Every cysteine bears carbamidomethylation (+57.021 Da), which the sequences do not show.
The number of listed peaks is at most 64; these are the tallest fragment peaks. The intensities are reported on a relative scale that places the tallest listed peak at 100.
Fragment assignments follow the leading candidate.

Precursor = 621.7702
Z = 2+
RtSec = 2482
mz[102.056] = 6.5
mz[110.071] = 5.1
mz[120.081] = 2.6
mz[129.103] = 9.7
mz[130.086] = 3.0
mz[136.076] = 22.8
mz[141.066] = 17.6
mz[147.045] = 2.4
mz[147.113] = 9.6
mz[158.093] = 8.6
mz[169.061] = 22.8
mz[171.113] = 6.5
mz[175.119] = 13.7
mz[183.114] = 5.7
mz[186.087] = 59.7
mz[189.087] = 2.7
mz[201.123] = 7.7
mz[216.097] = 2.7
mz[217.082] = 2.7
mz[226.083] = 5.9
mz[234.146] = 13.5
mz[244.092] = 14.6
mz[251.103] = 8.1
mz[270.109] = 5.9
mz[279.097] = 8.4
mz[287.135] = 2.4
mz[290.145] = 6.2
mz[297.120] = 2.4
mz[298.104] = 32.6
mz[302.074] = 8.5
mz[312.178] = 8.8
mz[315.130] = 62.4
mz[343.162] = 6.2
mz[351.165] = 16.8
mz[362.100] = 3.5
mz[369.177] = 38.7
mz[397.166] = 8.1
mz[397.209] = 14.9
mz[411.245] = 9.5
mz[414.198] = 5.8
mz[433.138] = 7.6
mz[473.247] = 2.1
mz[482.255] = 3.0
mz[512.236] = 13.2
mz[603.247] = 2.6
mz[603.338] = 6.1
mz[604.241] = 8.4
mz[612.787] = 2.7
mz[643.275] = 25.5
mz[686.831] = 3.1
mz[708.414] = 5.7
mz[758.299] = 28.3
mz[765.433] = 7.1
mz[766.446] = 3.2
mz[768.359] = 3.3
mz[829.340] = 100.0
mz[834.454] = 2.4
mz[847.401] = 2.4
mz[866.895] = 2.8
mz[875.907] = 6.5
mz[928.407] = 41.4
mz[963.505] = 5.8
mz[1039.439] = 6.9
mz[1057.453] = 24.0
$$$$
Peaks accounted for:
- y7, 829.340
- b3, 315.130
- b2, 186.087
- y8, 928.407
- b3-NH3, 298.104
- y6, 758.299
- y5, 643.275
- y9, 1057.453
- b2-NH3, 169.061
- Y immonium, 136.076
- y3, 397.209
- NE internal, 244.092
- y2, 234.146
- y4, 512.236
- y1-H2O, 129.103
- y1, 147.113
- a2, 158.093
- DY internal, 279.097
- YS internal, 251.103
- ADMD internal, 433.138
- y9-H2O, 1039.439
- VA internal, 171.113
- E immonium, 102.056
- NEV internal, 343.162
- NE-H2O internal, 226.083
- b4, 414.198
- DMD internal, 362.100
- y1-NH3, 130.086
- NE-CO internal, 216.097
- b3-H2O, 297.120
- a3, 287.135
Candidate: ANEVADMDYSK
Conf.: 99%
Molecular formula: C51H79N13O21S
Precursor error: +2.0 ppm
Explained intensity: 72%
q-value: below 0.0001
Neutral mass: 1241.526 Da

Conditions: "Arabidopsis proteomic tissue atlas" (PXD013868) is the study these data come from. Sample origin: Arabidopsis thaliana. Conditions of this sample: strain: Columbia-0; genotype: wild type. Proteins were digested with trypsin. Mass spectrometer Q Exactive HF, fragmentation HCD.